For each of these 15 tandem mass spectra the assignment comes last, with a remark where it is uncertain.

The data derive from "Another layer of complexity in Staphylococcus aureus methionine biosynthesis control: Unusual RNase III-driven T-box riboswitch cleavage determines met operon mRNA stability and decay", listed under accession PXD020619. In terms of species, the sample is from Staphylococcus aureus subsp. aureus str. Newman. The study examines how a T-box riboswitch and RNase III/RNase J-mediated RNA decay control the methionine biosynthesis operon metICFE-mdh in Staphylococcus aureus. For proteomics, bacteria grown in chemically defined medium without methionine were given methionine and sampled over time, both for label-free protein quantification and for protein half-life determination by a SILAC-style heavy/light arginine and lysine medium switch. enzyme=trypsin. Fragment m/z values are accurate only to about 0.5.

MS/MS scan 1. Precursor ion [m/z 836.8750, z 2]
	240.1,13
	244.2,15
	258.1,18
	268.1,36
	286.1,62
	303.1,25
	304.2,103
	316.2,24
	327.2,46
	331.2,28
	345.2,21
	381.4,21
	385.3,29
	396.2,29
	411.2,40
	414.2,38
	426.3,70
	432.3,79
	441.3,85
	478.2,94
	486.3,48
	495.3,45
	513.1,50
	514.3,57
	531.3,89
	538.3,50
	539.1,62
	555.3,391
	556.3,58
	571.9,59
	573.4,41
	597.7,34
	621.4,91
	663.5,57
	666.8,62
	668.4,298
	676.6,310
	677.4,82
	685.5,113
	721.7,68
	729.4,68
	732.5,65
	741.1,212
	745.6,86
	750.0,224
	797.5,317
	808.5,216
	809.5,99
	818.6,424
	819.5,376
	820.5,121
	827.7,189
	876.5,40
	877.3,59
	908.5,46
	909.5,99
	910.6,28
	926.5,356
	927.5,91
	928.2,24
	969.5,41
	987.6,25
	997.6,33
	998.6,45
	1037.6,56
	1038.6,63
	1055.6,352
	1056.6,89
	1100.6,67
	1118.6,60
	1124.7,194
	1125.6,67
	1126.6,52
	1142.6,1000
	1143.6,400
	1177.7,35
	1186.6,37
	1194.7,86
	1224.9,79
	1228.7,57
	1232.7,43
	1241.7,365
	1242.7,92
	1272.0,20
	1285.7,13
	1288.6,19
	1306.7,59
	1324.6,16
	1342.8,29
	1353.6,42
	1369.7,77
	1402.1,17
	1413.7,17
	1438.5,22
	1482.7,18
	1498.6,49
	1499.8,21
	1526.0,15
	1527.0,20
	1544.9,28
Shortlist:
- SSEQVSEEEINHER | 0.99
Fragment matches: {"b3 or y2": 304.2, "b4-H2O": 414.2, "b4": 432.3, "y3": 441.3, "b5-NH3": 514.3, "b5": 531.3, "y4-NH3": 538.3, "y4": 555.3, "y4 isotope": 556.3, "y9++": 571.9, "y10++": 621.4, "y5": 668.4, "y11-H2O++ or b12-H2O++": 676.6, "y11++ or b12++": 685.5, "b7-H2O": 729.4, "y12-H2O++ or b13-H2O++": 741.1, "y12++ or b13++": 750.0, "y6": 797.5, "prec-H2O++": 827.7, "b8": 876.5, "y7-H2O": 908.5, "y7-NH3": 909.5, "y7-NH3 isotope": 910.6, "y7": 926.5, "y7 isotope": 927.5, "b9-H2O": 987.6, "y8-H2O": 1037.6, "y8-NH3": 1038.6, "y8": 1055.6, "y8 isotope": 1056.6, "b10-H2O": 1100.6, "b10": 1118.6, "y9": 1142.6, "y9 isotope": 1143.6, "b11": 1232.7, "y10": 1241.7, "y10 isotope": 1242.7}

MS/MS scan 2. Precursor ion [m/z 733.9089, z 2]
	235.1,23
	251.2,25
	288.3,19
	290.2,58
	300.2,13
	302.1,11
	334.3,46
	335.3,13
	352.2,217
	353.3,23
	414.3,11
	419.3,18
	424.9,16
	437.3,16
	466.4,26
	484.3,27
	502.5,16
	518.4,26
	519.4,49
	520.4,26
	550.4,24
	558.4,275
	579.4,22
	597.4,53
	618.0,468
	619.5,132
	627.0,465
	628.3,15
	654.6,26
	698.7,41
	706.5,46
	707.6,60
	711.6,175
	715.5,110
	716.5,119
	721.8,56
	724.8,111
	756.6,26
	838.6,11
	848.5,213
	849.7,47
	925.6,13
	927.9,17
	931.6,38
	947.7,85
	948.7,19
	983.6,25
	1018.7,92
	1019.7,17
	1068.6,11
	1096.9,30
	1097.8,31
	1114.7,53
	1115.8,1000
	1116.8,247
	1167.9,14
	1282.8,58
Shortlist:
- TLHPAVHGGILADR(+10) | 0.99
Fragment matches: {"y2": 300.2, "b3-H2O": 334.3, "b3": 352.2, "y4-H2O": 466.4, "y4": 484.3, "b5": 520.4, "y11++": 558.4, "y5-H2O": 579.4, "y5": 597.4, "y12-H2O++": 618.0, "b6": 619.5, "y12++": 627.0, "y6": 654.6, "y7": 711.6, "prec-H2O++": 724.8, "b7": 756.6, "y8": 848.5, "y8 isotope": 849.7, "y9": 947.7, "y9 isotope": 948.7, "b10": 983.6, "y10": 1018.7, "y10 isotope": 1019.7, "b11": 1096.9, "y11-H2O": 1097.8, "y11": 1115.8, "y11 isotope": 1116.8, "b13": 1282.8}

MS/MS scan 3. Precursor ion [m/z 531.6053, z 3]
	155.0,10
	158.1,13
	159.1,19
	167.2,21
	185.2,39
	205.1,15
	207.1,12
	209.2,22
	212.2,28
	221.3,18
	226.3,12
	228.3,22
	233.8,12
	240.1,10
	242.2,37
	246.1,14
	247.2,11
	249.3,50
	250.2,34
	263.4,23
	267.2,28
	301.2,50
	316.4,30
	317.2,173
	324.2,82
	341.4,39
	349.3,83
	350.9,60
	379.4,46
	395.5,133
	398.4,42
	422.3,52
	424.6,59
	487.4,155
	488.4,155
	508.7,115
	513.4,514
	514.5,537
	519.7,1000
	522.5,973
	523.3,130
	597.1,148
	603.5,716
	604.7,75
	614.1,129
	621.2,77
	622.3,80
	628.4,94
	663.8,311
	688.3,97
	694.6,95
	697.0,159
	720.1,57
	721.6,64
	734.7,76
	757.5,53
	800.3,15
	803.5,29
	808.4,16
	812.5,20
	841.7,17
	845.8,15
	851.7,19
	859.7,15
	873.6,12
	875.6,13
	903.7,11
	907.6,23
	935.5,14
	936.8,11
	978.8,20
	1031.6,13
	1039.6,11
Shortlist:
- EHANIGTIGHVDHGK(+8) | 0.99
Fragment matches: {"y2": 212.2, "b2": 267.2, "y3": 349.3, "y6++": 350.9, "y7++": 379.4, "y10++": 514.5, "b6": 622.3, "y12++": 628.4, "y13++": 663.8, "b14++": 720.1, "y7": 757.5}

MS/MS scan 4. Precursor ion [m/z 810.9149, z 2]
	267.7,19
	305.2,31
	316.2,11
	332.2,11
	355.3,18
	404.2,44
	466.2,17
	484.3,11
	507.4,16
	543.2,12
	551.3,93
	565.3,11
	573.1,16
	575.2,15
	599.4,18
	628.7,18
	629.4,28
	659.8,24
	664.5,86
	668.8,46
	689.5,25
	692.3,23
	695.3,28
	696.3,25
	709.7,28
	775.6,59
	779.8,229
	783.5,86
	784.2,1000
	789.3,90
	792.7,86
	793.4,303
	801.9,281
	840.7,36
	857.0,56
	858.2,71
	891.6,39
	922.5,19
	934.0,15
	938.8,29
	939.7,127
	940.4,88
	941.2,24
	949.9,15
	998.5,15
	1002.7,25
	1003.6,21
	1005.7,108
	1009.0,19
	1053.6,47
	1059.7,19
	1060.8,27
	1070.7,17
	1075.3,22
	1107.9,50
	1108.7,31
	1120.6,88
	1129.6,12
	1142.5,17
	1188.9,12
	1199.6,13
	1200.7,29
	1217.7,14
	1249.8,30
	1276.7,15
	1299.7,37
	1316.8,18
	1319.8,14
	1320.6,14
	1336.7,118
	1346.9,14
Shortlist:
- (cam)-QVSEDGGQVLFVGTK | 0.60
- anything else | 0.40
Fragment matches: {"y3": 305.2, "y4": 404.2, "y5": 551.3, "y6": 664.5, "y13++": 668.8, "prec-H2O++": 801.9, "b8": 858.2, "y8": 891.6, "b9-NH3": 940.4, "y10": 1005.7, "b10-NH3": 1053.6, "y11": 1120.6, "b11-NH3": 1200.7, "y12": 1249.8, "b12-NH3": 1299.7, "y13": 1336.7}

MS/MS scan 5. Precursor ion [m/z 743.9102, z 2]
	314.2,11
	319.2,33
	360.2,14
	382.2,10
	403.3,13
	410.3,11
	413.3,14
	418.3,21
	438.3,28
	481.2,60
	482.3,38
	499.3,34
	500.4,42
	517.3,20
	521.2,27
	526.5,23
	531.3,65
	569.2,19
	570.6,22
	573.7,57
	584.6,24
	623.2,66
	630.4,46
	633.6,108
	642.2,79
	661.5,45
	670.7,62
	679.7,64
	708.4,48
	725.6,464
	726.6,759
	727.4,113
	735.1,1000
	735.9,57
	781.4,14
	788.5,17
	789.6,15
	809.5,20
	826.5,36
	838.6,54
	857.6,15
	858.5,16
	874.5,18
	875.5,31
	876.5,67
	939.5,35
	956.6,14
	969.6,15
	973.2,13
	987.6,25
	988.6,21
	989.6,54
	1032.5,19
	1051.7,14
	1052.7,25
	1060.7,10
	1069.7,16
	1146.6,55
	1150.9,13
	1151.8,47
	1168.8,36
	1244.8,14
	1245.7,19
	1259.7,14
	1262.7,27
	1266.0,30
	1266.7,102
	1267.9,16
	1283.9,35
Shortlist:
- QLVNH(cam)GHILVDGK | 0.70
- anything else | 0.30
Fragment matches: {"y3": 319.2, "y4": 418.3, "b4-NH3": 438.3, "y5": 531.3, "b11-H2O++": 633.6, "prec-H2O++": 735.1, "b7-NH3": 826.5, "y8": 838.6, "b8-NH3": 939.5, "b9-NH3": 1052.7, "y10": 1146.6, "b10-NH3": 1151.8, "b10": 1168.8, "b11-NH3": 1266.7, "b11-NH3 isotope": 1267.9, "b11": 1283.9}

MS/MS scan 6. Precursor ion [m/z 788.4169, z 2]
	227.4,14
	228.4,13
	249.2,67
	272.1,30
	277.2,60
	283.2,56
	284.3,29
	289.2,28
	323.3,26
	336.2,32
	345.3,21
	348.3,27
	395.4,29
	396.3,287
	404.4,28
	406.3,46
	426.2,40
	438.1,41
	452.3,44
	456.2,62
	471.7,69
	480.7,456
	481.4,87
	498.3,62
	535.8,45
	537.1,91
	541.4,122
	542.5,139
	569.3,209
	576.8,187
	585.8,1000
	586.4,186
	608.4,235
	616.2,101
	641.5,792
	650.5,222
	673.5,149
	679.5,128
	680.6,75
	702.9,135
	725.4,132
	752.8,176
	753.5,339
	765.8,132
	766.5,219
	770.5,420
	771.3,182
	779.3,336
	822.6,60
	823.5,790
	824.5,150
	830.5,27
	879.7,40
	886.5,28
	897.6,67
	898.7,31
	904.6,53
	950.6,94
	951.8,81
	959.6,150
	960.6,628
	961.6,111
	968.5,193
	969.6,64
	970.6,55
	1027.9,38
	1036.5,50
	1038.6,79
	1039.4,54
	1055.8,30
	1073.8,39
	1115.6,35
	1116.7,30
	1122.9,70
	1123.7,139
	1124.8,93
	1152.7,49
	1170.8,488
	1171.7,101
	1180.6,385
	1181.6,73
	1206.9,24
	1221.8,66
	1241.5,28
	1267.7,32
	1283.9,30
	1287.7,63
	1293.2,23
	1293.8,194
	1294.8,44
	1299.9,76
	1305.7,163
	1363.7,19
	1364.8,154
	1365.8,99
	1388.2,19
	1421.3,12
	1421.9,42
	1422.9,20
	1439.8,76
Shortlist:
- LYEPIHGSAPDIAGK(+8) | 0.99
Fragment matches: {"a2": 249.2, "b2": 277.2, "y3": 283.2, "y4": 396.3, "b3": 406.3, "y10++": 480.7, "y12-H2O++": 576.8, "y12++": 585.8, "y6": 608.4, "y13-H2O++": 641.5, "y13++": 650.5, "y7": 679.5, "b6": 753.5, "y8": 766.5, "prec-H2O++": 779.3, "y9": 823.5, "y9 isotope": 824.5, "b8": 897.6, "b8 isotope": 898.7, "b9-H2O": 950.6, "y10": 960.6, "y10 isotope": 961.6, "b9": 968.5, "b9 isotope": 969.6, "y12": 1170.8, "y12 isotope": 1171.7, "b11": 1180.6, "b11 isotope": 1181.6, "b12": 1293.8, "b12 isotope": 1294.8, "y13": 1299.9, "b13": 1364.8, "b13 isotope": 1365.8}

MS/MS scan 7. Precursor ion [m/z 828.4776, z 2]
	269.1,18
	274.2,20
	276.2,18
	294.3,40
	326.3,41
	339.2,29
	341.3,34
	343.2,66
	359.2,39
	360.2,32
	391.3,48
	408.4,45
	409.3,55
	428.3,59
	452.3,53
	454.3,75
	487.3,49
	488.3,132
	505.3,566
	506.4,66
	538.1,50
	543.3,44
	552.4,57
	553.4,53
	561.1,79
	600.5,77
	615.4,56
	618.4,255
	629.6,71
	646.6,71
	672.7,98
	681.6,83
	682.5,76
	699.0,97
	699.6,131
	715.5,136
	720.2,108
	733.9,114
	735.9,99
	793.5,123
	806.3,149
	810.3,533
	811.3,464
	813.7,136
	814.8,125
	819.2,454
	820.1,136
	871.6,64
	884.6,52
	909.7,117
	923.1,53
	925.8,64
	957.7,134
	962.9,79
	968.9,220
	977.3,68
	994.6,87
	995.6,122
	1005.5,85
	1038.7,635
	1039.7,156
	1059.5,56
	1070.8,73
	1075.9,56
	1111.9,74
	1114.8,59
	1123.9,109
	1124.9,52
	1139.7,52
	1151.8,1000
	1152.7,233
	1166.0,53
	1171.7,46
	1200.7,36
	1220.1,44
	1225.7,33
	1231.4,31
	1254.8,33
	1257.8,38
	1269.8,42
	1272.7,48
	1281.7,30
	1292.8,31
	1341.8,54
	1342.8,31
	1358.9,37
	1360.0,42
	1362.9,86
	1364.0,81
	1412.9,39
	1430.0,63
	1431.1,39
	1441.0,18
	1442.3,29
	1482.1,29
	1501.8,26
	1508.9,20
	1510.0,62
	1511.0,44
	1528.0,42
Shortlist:
- IIATGSRPIEIPNFK | 0.99
Fragment matches: {"y2-H2O": 276.2, "y2": 294.3, "y3-NH3": 391.3, "y3": 408.4, "a5": 428.3, "y4-H2O": 487.3, "y4-NH3": 488.3, "y4": 505.3, "y4 isotope": 506.4, "b6": 543.3, "y5": 618.4, "y13++": 715.5, "prec-H2O++": 819.2, "b9": 909.7, "y8": 957.7, "b10": 1038.7, "b10 isotope": 1039.7, "b11": 1151.8, "b11 isotope": 1152.7, "y10": 1200.7, "y11": 1257.8, "y12-NH3": 1341.8, "y12-NH3 isotope": 1342.8, "y12": 1358.9, "b13": 1362.9, "b13 isotope": 1364.0, "y13-NH3": 1412.9, "y13": 1430.0, "y13 isotope": 1431.1, "b14": 1510.0, "b14 isotope": 1511.0}

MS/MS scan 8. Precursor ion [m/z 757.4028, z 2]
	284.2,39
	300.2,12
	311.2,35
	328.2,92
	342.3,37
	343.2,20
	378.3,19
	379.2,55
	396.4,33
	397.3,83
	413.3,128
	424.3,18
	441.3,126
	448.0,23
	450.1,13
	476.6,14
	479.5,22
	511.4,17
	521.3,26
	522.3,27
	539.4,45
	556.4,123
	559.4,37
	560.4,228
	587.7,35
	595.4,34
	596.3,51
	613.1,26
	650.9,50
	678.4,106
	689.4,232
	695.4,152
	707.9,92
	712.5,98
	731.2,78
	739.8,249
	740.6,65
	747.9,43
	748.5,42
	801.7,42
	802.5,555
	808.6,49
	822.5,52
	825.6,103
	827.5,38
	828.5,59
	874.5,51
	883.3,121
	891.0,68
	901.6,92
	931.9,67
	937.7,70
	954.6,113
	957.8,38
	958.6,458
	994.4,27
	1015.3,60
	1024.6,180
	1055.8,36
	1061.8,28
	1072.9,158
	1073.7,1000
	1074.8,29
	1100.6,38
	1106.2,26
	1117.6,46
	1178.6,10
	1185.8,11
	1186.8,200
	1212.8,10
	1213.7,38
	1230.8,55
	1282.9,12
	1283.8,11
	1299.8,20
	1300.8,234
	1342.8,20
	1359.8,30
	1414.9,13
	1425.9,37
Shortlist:
- VNNIDGVLEYIEK(+8) | 0.99
Fragment matches: {"y2": 284.2, "b3-NH3": 311.2, "b3": 328.2, "y3": 397.3, "a4": 413.3, "b4-NH3": 424.3, "b4": 441.3, "b5-NH3": 539.4, "b5": 556.4, "y4": 560.4, "b6-H2O": 595.4, "b6-NH3": 596.3, "y11++": 650.9, "y5": 689.4, "b7-NH3": 695.4, "y12++": 707.9, "b7": 712.5, "prec-H2O++": 748.5, "y6": 802.5, "b8-NH3": 808.6, "b8": 825.6, "y7": 901.6, "b9": 954.6, "y8": 958.6, "y9": 1073.7, "y9 isotope": 1074.8, "b10-NH3": 1100.6, "b10": 1117.6, "y10": 1186.8, "b11-H2O": 1212.8, "b11-NH3": 1213.7, "b11": 1230.8, "y11": 1300.8, "b12-NH3": 1342.8, "b12": 1359.8}

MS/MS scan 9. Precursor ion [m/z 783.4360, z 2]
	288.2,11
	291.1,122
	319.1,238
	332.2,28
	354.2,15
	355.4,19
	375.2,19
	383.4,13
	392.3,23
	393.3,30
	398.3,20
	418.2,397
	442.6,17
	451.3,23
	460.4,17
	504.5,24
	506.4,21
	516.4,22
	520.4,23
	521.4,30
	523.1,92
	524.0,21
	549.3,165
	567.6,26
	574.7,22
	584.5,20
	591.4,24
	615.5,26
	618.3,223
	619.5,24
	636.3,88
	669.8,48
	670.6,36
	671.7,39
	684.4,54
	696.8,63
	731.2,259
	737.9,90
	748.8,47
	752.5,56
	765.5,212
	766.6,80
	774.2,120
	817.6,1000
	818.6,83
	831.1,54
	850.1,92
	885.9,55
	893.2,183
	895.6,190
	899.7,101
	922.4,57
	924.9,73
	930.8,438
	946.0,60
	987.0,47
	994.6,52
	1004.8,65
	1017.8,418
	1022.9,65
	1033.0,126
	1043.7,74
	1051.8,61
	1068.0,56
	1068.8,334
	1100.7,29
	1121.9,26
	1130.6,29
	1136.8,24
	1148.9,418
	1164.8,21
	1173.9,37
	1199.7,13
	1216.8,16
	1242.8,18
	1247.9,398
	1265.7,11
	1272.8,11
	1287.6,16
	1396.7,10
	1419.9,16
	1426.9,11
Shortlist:
- (+26)-YEVMSIPTLIVFK | 0.85
- anything else | 0.15
Fragment matches: {"a2": 291.1, "b2": 319.1, "y3": 393.3, "b3": 418.2, "y4": 506.4, "a4": 521.4, "b4": 549.3, "b5-H2O": 618.3, "b5": 636.3, "prec-H2O++": 774.2, "y7": 817.6, "y7 isotope": 818.6, "y8": 930.8, "y9": 1017.8, "y10": 1148.9, "y11": 1247.9, "b11": 1272.8, "b12": 1419.9}

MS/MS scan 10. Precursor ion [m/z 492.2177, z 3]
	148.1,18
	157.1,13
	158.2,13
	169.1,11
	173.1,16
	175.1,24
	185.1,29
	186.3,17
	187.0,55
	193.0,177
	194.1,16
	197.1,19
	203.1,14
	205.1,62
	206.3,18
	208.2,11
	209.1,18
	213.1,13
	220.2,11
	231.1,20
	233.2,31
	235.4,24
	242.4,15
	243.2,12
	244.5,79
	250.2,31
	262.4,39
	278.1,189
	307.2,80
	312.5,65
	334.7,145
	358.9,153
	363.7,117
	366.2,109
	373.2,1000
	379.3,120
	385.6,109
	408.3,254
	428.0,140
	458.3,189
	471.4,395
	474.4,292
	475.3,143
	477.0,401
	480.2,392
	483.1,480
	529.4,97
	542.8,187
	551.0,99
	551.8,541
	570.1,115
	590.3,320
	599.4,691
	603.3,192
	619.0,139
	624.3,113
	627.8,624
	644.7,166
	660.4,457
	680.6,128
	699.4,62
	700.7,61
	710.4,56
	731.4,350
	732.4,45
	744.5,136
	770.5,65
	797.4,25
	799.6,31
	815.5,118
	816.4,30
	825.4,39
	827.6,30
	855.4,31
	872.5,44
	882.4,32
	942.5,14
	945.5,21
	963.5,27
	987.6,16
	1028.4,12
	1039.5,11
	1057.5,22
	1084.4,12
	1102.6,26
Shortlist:
- (cam)-YGPHTMAGDDPTR | 0.85
- anything else | 0.15
Fragment matches: {"y1": 175.1, "a1": 193.0, "a2": 250.2, "b2": 278.1, "b5++": 307.2, "b6-H2O++": 363.7, "y7++": 366.2, "y3": 373.2, "b7++": 408.3, "b8-H2O++": 428.0, "b10-H2O++": 542.8, "y10++": 551.0, "b10++": 551.8, "y11-H2O++": 590.3, "y11++": 599.4, "y5": 603.3, "y12-H2O++": 619.0, "y12++": 627.8, "y6": 660.4, "y7": 731.4, "y7 isotope": 732.4, "b6": 744.5, "b7-H2O": 797.4, "b7": 815.5, "b7 isotope": 816.4, "b8": 872.5, "y9-H2O": 945.5, "y9": 963.5, "b10": 1102.6}

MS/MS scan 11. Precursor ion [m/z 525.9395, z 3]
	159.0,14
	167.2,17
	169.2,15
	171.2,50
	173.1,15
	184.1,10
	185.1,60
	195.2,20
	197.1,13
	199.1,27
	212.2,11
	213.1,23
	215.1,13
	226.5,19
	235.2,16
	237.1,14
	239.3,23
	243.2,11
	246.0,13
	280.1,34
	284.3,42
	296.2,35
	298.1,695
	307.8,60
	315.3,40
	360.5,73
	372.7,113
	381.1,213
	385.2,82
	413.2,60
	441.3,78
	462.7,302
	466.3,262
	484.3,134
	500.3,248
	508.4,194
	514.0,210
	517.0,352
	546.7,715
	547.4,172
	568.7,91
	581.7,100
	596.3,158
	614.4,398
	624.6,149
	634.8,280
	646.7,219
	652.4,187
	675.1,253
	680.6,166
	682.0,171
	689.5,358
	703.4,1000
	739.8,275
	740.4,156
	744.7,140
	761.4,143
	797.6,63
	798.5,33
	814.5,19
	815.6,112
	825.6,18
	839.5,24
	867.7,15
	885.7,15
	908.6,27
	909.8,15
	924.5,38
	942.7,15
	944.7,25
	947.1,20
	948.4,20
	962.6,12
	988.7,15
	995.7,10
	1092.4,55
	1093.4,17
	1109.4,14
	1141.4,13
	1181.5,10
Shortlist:
- AVITVPAYFNDAER(+10) | 0.99
Fragment matches: {"b2": 171.2, "y1": 185.1, "b3": 284.3, "y2-H2O": 296.2, "y5++": 307.8, "y6++": 381.1, "y3 or b4": 385.2, "y7++": 462.7, "b5-H2O": 466.3, "b5": 484.3, "y4": 500.3, "y9++": 546.7, "y5": 614.4, "y11++": 646.7, "b7": 652.4, "y12++": 703.4, "y6": 761.4, "b8-H2O": 797.6, "b8-H2O isotope": 798.5, "b8": 815.6, "y7": 924.5, "b9-H2O": 944.7, "y9": 1092.4, "y9 isotope": 1093.4}

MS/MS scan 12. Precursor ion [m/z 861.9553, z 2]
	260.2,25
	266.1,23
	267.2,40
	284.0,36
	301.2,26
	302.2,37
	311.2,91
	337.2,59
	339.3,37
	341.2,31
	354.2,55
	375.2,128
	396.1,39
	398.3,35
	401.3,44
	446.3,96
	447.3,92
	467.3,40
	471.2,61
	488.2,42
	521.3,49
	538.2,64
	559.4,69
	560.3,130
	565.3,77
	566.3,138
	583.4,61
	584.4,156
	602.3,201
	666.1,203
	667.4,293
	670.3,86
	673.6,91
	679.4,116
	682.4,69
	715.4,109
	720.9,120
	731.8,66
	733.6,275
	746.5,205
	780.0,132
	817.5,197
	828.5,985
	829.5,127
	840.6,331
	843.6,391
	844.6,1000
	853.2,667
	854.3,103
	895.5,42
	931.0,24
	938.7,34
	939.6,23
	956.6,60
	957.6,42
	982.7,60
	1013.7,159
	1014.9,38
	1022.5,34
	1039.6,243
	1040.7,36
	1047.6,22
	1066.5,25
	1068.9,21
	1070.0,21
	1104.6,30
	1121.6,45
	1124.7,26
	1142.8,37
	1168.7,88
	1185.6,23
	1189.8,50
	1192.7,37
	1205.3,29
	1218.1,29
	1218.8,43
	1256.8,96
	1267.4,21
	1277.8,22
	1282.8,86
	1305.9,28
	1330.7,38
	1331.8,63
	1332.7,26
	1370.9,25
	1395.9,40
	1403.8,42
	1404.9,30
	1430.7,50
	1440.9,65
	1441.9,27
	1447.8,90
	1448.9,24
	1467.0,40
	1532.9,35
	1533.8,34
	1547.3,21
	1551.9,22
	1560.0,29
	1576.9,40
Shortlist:
- (+26)-QQALNEGKPENIVEK | 0.70
- anything else | 0.30
Fragment matches: {"b2-NH3": 266.1, "b3-NH3": 337.2, "b3": 354.2, "y3": 375.2, "b4": 467.3, "y4-NH3": 471.2, "y4": 488.2, "y5-H2O": 584.4, "y5": 602.3, "a6": 682.4, "y13++": 720.9, "y7": 828.5, "y7 isotope": 829.5, "prec-H2O++": 853.2, "b8": 895.5, "y8-H2O": 938.7, "y8": 956.6, "y8 isotope": 957.6, "y9": 1013.7, "b10-NH3": 1104.6, "b10": 1121.6, "y10-H2O": 1124.7, "y11": 1256.8, "b12-H2O": 1330.7, "b12-NH3": 1331.8, "b12-NH3 isotope": 1332.7, "b13-NH3": 1430.7, "y13": 1440.9, "y13 isotope": 1441.9, "b13": 1447.8, "b13 isotope": 1448.9, "y14-NH3": 1551.9, "b14": 1576.9}

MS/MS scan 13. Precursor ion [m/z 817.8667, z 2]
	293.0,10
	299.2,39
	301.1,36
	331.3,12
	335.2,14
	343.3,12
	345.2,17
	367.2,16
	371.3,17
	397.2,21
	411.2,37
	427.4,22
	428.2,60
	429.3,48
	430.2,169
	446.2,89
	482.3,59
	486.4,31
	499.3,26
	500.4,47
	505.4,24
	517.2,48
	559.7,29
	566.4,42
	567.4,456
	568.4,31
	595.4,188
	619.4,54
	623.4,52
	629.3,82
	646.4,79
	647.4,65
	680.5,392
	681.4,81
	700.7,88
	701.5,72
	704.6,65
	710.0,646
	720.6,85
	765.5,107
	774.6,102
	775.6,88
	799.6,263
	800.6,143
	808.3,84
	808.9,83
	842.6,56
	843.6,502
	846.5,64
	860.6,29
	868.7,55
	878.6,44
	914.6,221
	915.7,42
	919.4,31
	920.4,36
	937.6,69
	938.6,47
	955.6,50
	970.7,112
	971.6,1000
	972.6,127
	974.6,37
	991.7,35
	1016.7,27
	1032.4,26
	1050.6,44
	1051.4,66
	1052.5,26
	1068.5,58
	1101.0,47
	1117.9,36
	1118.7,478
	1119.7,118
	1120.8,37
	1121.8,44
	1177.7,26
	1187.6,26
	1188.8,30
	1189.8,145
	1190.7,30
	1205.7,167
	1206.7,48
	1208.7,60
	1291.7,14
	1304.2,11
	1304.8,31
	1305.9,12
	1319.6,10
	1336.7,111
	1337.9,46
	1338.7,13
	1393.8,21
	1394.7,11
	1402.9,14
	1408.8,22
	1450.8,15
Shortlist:
- TDNDAFGAYLHMGGR(+10) | 0.99
Fragment matches: {"y3": 299.2, "b3": 331.3, "b4-H2O": 428.2, "y4": 430.2, "b4": 446.2, "y9++": 486.4, "b5-H2O": 499.3, "b5-NH3": 500.4, "b5": 517.2, "y5": 567.4, "y5 isotope": 568.4, "y11++": 595.4, "b6-H2O": 646.4, "y6": 680.5, "y6 isotope": 681.4, "y13++": 710.0, "b8-H2O": 774.6, "prec-H2O++": 808.9, "y7": 843.6, "y8": 914.6, "y8 isotope": 915.7, "b9": 955.6, "y9": 971.6, "y9 isotope": 972.6, "b10-H2O": 1050.6, "b10": 1068.5, "y10": 1118.7, "y10 isotope": 1119.7, "a11": 1177.7, "b11-H2O": 1187.6, "y11": 1189.8, "y11 isotope": 1190.7, "b11": 1205.7, "b11 isotope": 1206.7, "y12": 1304.8, "y12 isotope": 1305.9, "b12": 1336.7, "b12 isotope": 1337.9, "b13": 1393.8, "b13 isotope": 1394.7, "b14": 1450.8}

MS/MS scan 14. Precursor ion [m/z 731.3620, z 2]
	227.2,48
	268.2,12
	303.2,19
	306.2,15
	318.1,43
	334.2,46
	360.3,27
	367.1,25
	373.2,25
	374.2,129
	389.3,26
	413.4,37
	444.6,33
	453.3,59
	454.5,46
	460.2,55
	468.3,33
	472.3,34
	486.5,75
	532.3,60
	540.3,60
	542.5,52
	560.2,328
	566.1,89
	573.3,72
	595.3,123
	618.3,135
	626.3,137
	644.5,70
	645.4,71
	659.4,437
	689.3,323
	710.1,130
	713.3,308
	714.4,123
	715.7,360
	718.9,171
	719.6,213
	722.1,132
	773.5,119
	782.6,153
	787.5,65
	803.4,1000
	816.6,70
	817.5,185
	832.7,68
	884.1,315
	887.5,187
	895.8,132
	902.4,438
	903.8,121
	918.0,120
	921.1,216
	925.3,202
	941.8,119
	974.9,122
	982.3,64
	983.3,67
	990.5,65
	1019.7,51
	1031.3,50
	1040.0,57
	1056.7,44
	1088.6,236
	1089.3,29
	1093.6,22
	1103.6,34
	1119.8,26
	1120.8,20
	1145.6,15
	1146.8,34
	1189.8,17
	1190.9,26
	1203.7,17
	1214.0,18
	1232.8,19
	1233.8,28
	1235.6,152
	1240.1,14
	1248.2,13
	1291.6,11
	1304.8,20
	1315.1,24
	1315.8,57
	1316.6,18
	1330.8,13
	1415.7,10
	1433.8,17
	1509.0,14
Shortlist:
- (+26)-SLFWVNPDC(cam)GLK | 0.85
- anything else | 0.15
Fragment matches: {"b2": 227.2, "b3": 374.2, "y4-NH3": 460.2, "a4": 532.3, "b4": 560.2, "y10++": 618.3, "b5": 659.4, "y6": 689.3, "b6": 773.5, "y7": 803.4, "y8": 902.4, "y9": 1088.6, "y10": 1235.6}

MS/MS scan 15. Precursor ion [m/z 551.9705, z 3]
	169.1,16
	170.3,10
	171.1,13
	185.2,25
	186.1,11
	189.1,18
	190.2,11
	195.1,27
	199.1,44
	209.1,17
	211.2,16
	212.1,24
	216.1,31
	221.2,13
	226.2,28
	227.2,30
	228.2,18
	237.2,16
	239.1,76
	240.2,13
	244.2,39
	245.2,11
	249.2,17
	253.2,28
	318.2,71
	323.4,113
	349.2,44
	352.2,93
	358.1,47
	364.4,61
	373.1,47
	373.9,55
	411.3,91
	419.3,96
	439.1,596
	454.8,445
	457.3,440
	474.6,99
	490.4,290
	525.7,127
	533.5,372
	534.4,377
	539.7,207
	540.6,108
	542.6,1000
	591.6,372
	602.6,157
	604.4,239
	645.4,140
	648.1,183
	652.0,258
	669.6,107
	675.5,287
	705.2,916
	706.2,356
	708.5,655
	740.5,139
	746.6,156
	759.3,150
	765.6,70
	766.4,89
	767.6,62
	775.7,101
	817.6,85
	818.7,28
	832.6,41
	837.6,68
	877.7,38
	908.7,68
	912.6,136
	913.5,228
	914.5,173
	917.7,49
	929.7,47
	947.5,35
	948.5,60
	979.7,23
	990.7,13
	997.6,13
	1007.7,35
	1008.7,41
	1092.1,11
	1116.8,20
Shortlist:
- THLVSPAMAAAAAIHGK(+8) | 0.99
Fragment matches: {"b4++": 226.2, "b2": 239.1, "b6++": 318.2, "y3": 349.2, "b3": 352.2, "y8++": 373.9, "b8++": 419.3, "b9++": 454.8, "b10++": 490.4, "b11++": 525.7, "y5": 533.5, "y13++": 602.6, "y6": 604.4, "y14++": 652.0, "y7": 675.5, "y15++": 708.5, "y8": 746.6, "y9": 817.6, "y9 isotope": 818.7, "b8": 837.6, "b9": 908.7, "y10": 948.5, "b10": 979.7}